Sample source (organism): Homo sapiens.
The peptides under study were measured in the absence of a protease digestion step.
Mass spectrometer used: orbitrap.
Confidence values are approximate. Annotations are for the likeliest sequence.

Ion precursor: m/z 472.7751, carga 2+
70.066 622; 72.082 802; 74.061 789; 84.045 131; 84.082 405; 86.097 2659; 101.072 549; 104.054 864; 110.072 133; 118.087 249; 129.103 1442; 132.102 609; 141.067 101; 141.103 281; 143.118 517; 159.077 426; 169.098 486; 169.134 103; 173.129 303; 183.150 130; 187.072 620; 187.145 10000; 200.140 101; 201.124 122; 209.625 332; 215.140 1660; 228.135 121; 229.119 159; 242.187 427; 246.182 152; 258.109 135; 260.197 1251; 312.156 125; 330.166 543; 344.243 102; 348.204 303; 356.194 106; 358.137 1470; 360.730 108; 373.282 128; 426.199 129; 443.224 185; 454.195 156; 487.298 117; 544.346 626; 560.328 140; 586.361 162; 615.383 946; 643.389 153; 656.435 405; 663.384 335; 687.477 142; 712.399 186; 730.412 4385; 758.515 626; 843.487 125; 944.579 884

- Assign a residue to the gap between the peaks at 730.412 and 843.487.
  Delta = 113.075; match: leucine or isoleucine (L/I) (residue mass 113.084).

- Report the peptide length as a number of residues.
  Residue count: 9.

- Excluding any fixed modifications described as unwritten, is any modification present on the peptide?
  The answer is no.

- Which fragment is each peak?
  132.102 (y1 +L); 260.197 (y2 +K); 373.282 (y3 +I); 544.346 (y5 +GN); 615.383 (y6 +A); 730.412 (y7 +D); 843.487 (y8 +L); 215.140 (b2 +TL); 330.166 (b3 +D); 242.187 (y2-H2O); 712.399 (y7-H2O); 312.156 (b3-H2O); 74.061 (a1); 187.145 (a2); 159.077 (DA-CO internal); 187.072 (DA internal); 200.140 (NI-CO internal); 201.124 (LD-CO internal); 228.135 (NI internal); 229.119 (LD internal); 356.194 (AGNI internal); 358.137 (DAGN internal); 84.082 (immonium K-NH3); 86.097 (immonium L/I)

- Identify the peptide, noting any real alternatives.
  TLDAGNIKL (firm)